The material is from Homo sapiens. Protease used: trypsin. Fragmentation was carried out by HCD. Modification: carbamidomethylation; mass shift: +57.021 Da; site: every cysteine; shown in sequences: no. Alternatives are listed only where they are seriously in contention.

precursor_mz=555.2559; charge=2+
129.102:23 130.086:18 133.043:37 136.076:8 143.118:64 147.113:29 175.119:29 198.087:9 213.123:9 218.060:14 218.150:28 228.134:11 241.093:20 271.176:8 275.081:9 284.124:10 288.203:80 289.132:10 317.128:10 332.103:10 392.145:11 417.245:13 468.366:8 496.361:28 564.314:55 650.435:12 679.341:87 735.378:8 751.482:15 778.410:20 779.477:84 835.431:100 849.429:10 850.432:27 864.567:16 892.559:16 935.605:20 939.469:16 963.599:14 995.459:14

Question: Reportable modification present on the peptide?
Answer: Yes, it has carbamylation on the N-terminus.

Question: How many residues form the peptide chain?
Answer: 9 residues long.

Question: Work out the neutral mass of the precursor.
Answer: 1108.497 Da = 2 × (m/z − 1.00728).

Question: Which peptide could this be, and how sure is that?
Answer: {"[+43.0058]-ACGVDFEIR": "99%"}

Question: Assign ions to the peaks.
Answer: 175.12 y1, 288.20 y2, 417.25 y3, 564.31 y4, 679.34 y5, 778.41 y6, 835.43 y7, 995.46 y8, 275.08 b2, 332.10 b3, 271.18 y2-NH3, 218.06 int. CG, 317.13 int. CGV, 392.15 int. DFE, 133.04 Imm-C(cam)

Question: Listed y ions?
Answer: y1, y2, y3, y4, y5, y6, y7 and y8.

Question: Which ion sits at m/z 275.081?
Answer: The signal at m/z 275.081 is annotated b2: the first 2 residues (AC), charge 1+.

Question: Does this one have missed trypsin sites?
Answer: Zero.

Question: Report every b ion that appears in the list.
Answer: b2 and b3.